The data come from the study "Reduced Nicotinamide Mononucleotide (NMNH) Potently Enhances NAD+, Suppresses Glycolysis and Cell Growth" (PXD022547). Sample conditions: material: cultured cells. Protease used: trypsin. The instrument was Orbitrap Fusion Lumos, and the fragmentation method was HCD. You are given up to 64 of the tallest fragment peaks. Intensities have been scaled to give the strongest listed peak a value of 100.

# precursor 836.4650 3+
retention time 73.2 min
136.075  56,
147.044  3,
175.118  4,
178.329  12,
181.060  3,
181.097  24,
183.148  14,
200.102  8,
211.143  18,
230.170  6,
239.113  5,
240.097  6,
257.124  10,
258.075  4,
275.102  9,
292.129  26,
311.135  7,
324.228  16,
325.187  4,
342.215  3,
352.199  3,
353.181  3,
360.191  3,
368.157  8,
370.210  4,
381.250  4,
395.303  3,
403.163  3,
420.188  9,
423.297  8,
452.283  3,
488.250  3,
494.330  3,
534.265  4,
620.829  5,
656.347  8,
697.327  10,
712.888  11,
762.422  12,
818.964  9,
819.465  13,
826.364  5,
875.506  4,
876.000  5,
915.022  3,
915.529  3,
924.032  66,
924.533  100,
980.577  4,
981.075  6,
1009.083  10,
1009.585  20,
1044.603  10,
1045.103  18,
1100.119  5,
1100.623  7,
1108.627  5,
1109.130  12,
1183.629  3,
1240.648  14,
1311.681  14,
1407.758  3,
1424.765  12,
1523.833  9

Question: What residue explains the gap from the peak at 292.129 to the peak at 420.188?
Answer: gap=128.059; residue=glutamine (Q); residue mass=128.059

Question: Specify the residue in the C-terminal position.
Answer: Arginine, written R.

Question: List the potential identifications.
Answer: {"YQQAGLPLIVLAGK[TMT6plex]EYGAGSSR": "firm, 99%"}

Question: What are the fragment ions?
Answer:
136.075  immonium Y
175.118  y1
183.148  internal LP-CO
200.102  internal QA
211.143  internal LP
230.170  intact tag
257.124  internal QQ
275.102  b2-NH3
292.129  b2
324.228  internal LPL
370.210  internal QAGL
381.250  internal GLPL
403.163  b3-NH3
420.188  b3
423.297  internal PLIV
534.265  y6
620.829  y10 2+
656.347  y11 2+
697.327  y7
712.888  y12 2+
762.422  y13 2+
818.964  y14 2+
819.465  y14 2+ isotope
826.364  y8
875.506  y15 2+
876.000  y15 2+ isotope
915.022  y16-H2O 2+
915.529  y16-NH3 2+
924.032  y16 2+
924.533  y16 2+ isotope
980.577  y17 2+
981.075  y17 2+ isotope
1009.083  y18 2+
1009.585  y18 2+ isotope
1044.603  y19 2+
1045.103  y19 2+ isotope
1100.119  y20-NH3 2+
1100.623  y20-NH3 2+ isotope
1108.627  y20 2+
1109.130  y20 2+ isotope
1183.629  y9
1240.648  y10
1311.681  y11
1407.758  y12-NH3
1424.765  y12
1523.833  y13

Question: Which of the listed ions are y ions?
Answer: y1, y6, y7, y8, y9, y10, y11, y12, y13, y14, y15, y16, y17, y18, y19 and y20.

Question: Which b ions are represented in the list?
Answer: b2 and b3.

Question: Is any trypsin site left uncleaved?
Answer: The number of missed sites is 1: after K14.

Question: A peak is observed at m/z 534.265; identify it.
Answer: m/z 534.265 is assigned as y6, that is, the last 6 residues (GAGSSR), charge 1+.